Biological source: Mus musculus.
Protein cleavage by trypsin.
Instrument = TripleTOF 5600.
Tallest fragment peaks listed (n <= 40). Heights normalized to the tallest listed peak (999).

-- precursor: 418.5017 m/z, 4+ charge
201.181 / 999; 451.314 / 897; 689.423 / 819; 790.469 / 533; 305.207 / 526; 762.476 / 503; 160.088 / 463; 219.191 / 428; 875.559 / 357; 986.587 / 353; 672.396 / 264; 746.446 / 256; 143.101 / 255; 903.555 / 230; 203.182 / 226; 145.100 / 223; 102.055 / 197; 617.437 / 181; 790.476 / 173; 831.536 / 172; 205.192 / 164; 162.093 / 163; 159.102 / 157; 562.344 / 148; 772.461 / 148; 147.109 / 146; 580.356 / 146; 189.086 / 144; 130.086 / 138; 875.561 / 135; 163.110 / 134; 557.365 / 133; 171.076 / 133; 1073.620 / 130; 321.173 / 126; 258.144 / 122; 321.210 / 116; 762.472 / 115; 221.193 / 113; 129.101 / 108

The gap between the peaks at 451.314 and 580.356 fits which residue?
The distance between the peaks is 129.042, which fits the residue mass of glutamate (E), 129.043.

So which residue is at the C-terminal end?
That is lysine (K).

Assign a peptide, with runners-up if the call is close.
#1 [+304.2054]-LRDTLTSEK[+304.2054]: near certain, 99%

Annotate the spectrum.
102.055 [immonium E]; 451.314 [y1]; 557.365 [b2-NH3]; 562.344 [y2-H2O]; 580.356 [y2]; 672.396 [b3-NH3]; 689.423 [b3]; 762.476 [a4]; 772.461 [b4-H2O]; 790.469 [b4]; 875.559 [a5]; 903.555 [b5]; 986.587 [b6-H2O]; 1073.620 [b7-H2O]

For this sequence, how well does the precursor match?
Since the calculated m/z is 418.5029, the error works out to -2.8 ppm.

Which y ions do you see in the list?
y1 and y2.

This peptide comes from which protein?
Calcyclin-binding protein (Cacybp, Q9CXW3), residues 27 to 35.